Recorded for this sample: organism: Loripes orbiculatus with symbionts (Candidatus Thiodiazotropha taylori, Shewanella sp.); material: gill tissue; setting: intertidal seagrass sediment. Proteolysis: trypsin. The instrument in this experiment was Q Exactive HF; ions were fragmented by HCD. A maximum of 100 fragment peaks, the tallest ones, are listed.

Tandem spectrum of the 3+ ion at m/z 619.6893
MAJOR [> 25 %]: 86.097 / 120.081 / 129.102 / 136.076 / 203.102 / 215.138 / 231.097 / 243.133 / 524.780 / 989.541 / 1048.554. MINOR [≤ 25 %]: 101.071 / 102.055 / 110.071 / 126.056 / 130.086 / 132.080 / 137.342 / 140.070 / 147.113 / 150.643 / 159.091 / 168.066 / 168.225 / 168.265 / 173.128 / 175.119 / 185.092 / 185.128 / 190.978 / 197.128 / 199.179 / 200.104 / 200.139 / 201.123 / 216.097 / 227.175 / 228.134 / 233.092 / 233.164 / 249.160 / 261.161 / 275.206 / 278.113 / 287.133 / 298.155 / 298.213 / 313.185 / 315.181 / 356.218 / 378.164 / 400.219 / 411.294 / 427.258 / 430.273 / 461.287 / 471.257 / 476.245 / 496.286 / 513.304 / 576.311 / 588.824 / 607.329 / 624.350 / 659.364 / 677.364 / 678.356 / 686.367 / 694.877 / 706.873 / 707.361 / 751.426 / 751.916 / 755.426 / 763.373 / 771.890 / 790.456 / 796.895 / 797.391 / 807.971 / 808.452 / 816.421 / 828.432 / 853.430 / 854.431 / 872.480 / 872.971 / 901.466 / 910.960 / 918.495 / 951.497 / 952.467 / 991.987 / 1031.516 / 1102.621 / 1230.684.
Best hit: IEILASQLAQITDWKK (almost certain)
Modifications: none; Formula: C85H141N21O25; Matched intensity: 54%; Bond coverage: 15 of 15; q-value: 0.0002; Neutral mass: 1856.046 Da
Assigned peaks: 86.097 is imm. L/I; 243.133 is b2; 215.138 is a2; 989.541 is y8; 129.102 is y1-H2O; 159.091 is imm. W; 751.426 is y13^2; 659.364 is y11^2; 807.971 is y14^2; 227.175 is internal IL; 694.877 is y12^2; 199.179 is internal IL-CO; 677.364 is y5; 356.218 is b3; 790.456 is y6; 1102.621 is y9; 918.495 is y7; 461.287 is y3; 101.071 is imm. Q; 147.113 is y1; 102.055 is imm. E; 576.311 is y4; 287.133 is internal ASQ; 130.086 is y1-NH3; 216.097 is internal SQ; 315.181 is internal WK; 755.426 is b7; 1230.684 is y10; 400.219 is internal LASQ; 872.480 is y15^2; 901.466 is y7-NH3; 185.128 is internal LA; 275.206 is y2; 607.329 is y10-NH3^2; 298.213 is internal ILA; 313.185 is internal QLA; 686.367 is y12-NH3^2; 200.104 is internal AQ